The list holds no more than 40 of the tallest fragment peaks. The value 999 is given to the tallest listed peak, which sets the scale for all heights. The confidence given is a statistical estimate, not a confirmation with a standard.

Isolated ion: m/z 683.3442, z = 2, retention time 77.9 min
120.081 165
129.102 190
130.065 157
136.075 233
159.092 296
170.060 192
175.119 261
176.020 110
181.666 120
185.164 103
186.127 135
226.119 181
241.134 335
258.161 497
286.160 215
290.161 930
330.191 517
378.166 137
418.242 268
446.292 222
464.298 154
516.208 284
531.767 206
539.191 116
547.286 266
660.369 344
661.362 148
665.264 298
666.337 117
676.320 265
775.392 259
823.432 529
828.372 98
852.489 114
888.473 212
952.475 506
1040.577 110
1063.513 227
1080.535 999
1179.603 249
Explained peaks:
175.119	y_1 +R
418.242	y_4 +ATA
547.286	y_5 +E
660.369	y_6 +L
823.432	y_7 +Y
952.475	y_8 +E
1080.535	y_9 +Q
1179.603	y_10 +V
1063.513	y_9-NH3
531.767	y_9-H2O++
258.161	a_2
136.075	immonium Y
159.092	immonium W
Best match: WVQEYLEATAR
Confidence: 99%
Could also be: none found
Modifications: none
Molecular formula: C62H92N16O19
Explained intensity: 45%
Stretches of unproven order: A8-A10

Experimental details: Taxon: Mycobacterium tuberculosis H37Rv. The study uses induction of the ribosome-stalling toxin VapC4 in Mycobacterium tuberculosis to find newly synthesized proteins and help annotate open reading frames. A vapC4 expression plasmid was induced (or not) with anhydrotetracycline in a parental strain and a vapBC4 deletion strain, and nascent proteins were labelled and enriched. Digestion enzyme: trypsin. For these measurements the instrument was Orbitrap Eclipse.